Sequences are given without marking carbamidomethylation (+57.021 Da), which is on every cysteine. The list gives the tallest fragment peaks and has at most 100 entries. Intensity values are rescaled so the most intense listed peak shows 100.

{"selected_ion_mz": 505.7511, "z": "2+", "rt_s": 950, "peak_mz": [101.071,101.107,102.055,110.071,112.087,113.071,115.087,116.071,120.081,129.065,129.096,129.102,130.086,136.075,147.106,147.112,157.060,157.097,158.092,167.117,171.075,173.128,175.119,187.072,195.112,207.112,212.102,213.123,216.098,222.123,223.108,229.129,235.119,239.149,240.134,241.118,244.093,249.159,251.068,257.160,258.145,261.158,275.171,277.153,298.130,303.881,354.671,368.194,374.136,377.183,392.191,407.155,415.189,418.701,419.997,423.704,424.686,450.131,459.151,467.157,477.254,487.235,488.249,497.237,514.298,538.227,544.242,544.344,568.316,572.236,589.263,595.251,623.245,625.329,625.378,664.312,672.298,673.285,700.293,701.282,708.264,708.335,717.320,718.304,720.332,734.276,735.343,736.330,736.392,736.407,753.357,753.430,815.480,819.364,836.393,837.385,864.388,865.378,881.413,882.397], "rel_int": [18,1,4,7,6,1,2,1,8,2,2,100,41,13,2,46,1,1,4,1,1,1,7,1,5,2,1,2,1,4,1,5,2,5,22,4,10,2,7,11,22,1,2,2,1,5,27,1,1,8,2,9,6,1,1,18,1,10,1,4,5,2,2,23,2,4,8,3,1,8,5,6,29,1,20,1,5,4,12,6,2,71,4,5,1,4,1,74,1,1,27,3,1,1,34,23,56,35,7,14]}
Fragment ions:
- y1 +K, 147.112
- y2 +Q, 275.171
- y6, 753.357
- y6^2+, 377.183
- y7 +E, 882.397
- b2 +KE, 258.145
- b5 +M[Oxidation]AM[Oxidation], 623.245
- b6 +L, 736.330
- b7 +Q, 864.388
- y1-18, 129.102
- y1-17, 130.086
- y2-18, 257.160
- y7-17, 865.378
- b2-18, 240.134
- b2-17, 241.118
- a1, 101.107
- a5, 595.251
- a6, 708.335
- a7, 836.393
- p-17^2+, 497.237
- immonium Q, 101.071
- immonium E, 102.055
Proposed sequence: KEM[Oxidation]AM[Oxidation]LQK [70%]; alternatively another sequence or form [30%]
Neutral mass: 1009.488 Da

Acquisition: Organism(s): Homo sapiens. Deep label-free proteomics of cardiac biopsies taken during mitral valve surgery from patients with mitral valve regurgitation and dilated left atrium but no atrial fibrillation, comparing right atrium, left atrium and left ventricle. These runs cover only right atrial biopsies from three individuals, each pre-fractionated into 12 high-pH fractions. Sample details: material: right atrium biopsy; clinical group: mitral valve regurgitation; fraction: 2. The digest was prepared with trypsin. Spectra were acquired by HCD fragmentation; the instrument was Q Exactive.